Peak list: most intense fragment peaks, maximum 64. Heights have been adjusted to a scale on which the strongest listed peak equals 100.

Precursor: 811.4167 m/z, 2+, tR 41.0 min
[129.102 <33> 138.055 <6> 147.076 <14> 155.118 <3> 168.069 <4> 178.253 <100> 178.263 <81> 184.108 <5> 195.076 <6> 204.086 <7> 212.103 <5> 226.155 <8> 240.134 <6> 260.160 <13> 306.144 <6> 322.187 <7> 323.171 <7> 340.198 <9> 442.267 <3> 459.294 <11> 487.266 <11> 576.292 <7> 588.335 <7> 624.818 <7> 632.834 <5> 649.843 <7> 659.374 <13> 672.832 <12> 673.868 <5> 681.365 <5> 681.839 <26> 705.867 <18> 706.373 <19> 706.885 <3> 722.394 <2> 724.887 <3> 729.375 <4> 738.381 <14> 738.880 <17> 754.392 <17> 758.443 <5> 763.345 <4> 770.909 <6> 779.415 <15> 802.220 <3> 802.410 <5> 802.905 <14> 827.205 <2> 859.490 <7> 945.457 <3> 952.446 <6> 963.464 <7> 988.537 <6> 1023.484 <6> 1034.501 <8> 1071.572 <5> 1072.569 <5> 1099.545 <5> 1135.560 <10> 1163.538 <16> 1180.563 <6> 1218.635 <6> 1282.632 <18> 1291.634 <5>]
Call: NPKFM[+15.9949]ETVAEKALQ
Reliability: confident
PTMs: oxidation on M5; Formula: C71H116N18O23S; Share of listed intensity explained: 56%; Bonds covered: 13 of 13; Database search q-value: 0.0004; Species: Homo sapiens; Observed mass: 1620.819 Da
Peak identities: 147.08 y1 +Q | 260.16 y2 +L | 459.29 y4 +KA | 588.34 y5 +E | 659.37 y6 +A | 758.44 y7 +V | 859.49 y8 +T | 988.54 y9 +E | 1135.56 y10 +M[+15.9949] | 1282.63 y11 +F | 705.87 y12++ +K | 754.39 y13++ +P | 212.10 b2 +NP | 340.20 b3 +K | 487.27 b4 +F | 763.35 b6 +M[+15.9949]E | 963.46 b8 +TV | 1034.50 b9 +A | 1163.54 b10 +E | 1291.63 b11 +K | 681.84 b12++ +A | 738.38 b13++ +L | 442.27 y4-NH3 | 1071.57 y10-CH4SO | 1218.64 y11-CH4SO | 673.87 y12-CH4SO++ | 722.39 y13-CH4SO++ | 195.08 b2-NH3 | 322.19 b3-H2O | 323.17 b3-NH3 | 945.46 b8-H2O | 1099.55 b10-CH4SO | 672.83 b12-H2O++ | 729.38 b13-H2O++ | 184.11 a2 | 779.42 prec-CH4SO++ | 802.41 prec-H2O++ | 802.91 prec-NH3++ | 226.16 internal PK | 706.37 y12++ M+1 | 738.88 b13++ M+1 | 1072.57 y10-CH4SO M+1

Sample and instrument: Biological source: Homo sapiens. Sample details: material: brain tumor tissue; clinical group: medulloblastoma; extract: HLA class II immunoprecipitation (Tü39 and L243). The samples were not digested with a protease. Recorded with HCD fragmentation (instrument: Orbitrap Fusion Lumos).